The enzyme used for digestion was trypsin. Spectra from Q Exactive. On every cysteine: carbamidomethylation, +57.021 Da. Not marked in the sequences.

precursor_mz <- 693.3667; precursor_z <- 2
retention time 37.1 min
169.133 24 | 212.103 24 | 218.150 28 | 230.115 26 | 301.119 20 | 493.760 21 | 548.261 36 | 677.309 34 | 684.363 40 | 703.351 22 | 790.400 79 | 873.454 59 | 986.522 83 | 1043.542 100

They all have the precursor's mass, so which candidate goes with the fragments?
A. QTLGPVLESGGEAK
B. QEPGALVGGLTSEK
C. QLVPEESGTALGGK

A fits best. Count the b and y ions that match: 8 for A, 0 for B and 0 for C.

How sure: 0.99
Annotation:
b2-18: 212.103
y2: 218.150
b2: 230.115
y10(2+): 493.760
y6: 548.261
y7: 677.309
precursor-18(2+): 684.363
y8: 790.400
y10: 986.522
y11: 1043.542